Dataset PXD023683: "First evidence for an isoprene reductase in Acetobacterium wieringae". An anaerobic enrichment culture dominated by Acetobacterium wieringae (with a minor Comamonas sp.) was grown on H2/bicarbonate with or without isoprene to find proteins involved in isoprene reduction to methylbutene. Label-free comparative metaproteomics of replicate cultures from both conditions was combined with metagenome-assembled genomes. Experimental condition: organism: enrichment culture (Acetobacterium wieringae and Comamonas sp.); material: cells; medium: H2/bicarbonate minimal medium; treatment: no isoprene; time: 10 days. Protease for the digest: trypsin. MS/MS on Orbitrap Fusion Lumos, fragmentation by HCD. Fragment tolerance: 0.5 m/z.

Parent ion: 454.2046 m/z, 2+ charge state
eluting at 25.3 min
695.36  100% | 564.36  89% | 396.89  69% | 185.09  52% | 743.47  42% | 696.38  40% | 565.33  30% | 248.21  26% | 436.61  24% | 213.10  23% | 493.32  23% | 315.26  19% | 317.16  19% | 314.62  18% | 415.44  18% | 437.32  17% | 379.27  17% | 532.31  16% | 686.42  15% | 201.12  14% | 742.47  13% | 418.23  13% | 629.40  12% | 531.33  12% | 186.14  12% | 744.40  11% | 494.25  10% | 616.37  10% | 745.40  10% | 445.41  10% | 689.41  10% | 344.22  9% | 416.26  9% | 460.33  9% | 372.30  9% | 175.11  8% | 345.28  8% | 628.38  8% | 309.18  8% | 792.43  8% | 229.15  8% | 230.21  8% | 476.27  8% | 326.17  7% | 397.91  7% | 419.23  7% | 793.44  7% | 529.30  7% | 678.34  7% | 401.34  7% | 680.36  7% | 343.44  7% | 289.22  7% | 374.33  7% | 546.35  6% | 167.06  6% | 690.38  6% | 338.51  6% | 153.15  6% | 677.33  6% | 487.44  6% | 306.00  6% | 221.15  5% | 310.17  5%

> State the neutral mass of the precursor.
906.395 Da, the result of (m/z minus 1.00728) times 2.

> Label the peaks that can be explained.
y2 at 248.21; y3 at 379.27; y4 at 493.32; y5 at 564.36; y6 at 695.36; y7 at 792.43; y7^2+ at 396.89; b2 at 213.10; b3 at 344.22; b5 at 529.30; y4-17 at 476.27; y5-18 at 546.35; y6-18 at 677.33; y6-17 at 678.34; b3-18 at 326.17; a2 at 185.09; precursor-18^2+ at 445.41; y4 13C at 494.25; y5 13C at 565.33; y6 13C at 696.38

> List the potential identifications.
DPMANMTK (prob. 99%)